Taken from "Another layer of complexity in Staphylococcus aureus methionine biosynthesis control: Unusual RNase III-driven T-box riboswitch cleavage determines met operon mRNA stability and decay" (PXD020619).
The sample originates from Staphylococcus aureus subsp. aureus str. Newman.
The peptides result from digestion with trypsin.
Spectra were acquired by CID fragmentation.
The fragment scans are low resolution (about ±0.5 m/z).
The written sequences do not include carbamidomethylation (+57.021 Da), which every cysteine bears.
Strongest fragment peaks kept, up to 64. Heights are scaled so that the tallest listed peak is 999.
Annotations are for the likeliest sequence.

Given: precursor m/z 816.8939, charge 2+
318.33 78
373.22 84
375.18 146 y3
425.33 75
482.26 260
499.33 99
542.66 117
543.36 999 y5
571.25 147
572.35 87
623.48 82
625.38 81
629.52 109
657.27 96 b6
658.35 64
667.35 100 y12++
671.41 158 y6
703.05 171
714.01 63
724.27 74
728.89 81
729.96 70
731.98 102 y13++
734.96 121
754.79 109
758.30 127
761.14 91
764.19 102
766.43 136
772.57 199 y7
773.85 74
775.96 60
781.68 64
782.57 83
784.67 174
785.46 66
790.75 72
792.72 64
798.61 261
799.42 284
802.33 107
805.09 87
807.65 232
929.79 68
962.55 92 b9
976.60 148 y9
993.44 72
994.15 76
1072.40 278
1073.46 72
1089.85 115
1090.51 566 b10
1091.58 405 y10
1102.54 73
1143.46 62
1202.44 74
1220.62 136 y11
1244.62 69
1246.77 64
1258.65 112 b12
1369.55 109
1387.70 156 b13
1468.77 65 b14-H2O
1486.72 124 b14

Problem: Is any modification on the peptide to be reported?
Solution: Yes (oxidation on M8).

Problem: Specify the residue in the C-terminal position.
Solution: The residue is lysine (K).

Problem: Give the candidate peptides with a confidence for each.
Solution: GIELEDGM(ox)TQPAEVK
Reliability: 99%

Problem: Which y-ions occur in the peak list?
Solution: y3, y5, y6, y7, y9, y10, y11, y12 and y13.